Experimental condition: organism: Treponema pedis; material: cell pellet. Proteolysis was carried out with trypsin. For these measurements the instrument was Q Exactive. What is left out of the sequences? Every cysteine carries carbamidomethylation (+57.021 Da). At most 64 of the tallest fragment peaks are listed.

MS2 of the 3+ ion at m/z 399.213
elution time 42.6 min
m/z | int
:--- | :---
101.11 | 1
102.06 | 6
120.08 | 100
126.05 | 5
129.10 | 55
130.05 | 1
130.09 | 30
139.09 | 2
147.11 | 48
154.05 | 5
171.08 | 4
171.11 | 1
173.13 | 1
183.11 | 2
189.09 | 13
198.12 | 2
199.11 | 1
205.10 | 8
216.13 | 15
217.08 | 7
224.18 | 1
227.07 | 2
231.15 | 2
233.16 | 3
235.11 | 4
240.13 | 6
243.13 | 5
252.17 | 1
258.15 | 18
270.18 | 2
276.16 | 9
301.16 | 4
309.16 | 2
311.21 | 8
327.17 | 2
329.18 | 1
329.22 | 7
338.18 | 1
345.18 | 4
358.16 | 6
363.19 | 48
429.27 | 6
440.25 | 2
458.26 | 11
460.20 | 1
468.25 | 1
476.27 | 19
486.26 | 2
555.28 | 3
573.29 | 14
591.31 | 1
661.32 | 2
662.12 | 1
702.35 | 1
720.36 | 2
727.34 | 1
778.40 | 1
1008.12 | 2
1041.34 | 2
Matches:
1. [Acetyl]-DSIKSFSELK | 80%
2. [Acetyl]-DSIKSFSLEK | 20%
These differ by one swap of neighbours.
Peak identities, taking the likeliest candidate: y1 at 147.11 | y4 at 476.27 | b3 at 358.16 | b4 at 486.26 | b5 at 573.29 | b6 at 720.36 | y1-H2O at 129.10 | y1-NH3 at 130.09 | y4-H2O at 458.26 | b2-H2O at 227.07 | b4-H2O at 468.25 | b5-H2O at 555.28 | b6-H2O at 702.35 | b8-NH3++ at 460.20 | a1 at 130.05 | a2 at 217.08 | internal KS-H2O at 198.12 | internal KS at 216.13 | internal SF at 235.11 | internal EL at 243.13 | internal SIK-H2O at 311.21 | internal SIK at 329.22 | imm(K) at 101.11 | imm(E) at 102.06 | imm(F) at 120.08